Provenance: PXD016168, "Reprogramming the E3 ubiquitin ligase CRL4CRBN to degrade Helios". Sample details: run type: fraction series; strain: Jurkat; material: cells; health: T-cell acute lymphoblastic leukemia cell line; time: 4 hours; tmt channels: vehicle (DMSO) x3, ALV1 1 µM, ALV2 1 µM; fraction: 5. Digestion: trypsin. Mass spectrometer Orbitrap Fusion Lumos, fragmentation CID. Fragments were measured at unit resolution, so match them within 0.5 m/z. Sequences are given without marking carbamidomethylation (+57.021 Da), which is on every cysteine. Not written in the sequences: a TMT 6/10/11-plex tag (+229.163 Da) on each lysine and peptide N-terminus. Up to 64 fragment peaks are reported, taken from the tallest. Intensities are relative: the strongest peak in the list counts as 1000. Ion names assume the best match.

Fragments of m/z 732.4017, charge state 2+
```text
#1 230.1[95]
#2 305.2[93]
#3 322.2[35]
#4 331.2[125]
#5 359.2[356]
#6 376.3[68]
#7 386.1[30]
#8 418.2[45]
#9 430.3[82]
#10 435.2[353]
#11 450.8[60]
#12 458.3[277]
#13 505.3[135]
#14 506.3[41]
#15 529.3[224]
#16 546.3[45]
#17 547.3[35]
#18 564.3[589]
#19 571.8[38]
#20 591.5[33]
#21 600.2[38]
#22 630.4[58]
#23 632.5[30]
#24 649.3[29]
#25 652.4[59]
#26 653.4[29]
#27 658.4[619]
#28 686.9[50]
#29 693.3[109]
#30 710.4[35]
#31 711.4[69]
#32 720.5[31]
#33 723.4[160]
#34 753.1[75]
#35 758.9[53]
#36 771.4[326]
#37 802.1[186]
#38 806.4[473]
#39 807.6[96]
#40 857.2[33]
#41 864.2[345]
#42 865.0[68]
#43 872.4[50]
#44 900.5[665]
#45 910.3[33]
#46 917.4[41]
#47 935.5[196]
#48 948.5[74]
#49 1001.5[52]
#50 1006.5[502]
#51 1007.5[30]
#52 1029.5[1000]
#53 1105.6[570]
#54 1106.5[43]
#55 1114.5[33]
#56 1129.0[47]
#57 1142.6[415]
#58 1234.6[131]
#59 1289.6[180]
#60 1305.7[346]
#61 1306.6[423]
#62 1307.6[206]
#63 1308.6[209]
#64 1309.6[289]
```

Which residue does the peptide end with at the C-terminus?
Arginine, R.

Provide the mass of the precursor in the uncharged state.
1462.789 Da, calculated as (m/z − 1.00728) × 2.

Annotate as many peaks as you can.
322.2 = y2, 435.2 = y3, 564.3 = y4, 693.3 = y5, 806.4 = y6, 935.5 = y7, 1006.5 = y8, 1105.6 = y9, 359.2 = b1, 458.3 = b2, 529.3 = b3, 658.4 = b4, 771.4 = b5, 900.5 = b6, 1029.5 = b7, 1142.6 = b8, 1289.6 = b9, 305.2 = y2-NH3, 418.2 = y3-NH3, 546.3 = y4-H2O, 917.4 = y7-H2O, 331.2 = a1, 430.3 = a2, 630.4 = a4, 872.4 = a6, 1001.5 = a7, 723.4 = prec-H2O++, 807.6 = y6 13C, 1007.5 = y8 13C, 1106.5 = y9 13C

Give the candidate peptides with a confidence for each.
EVAELEEIFR, 0.99

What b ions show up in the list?
b1, b2, b3, b4, b5, b6, b7, b8 and b9.

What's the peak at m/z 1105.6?
The ion y9 accounts for m/z 1105.6: the last 9 residues (VAELEEIFR), charge 1+.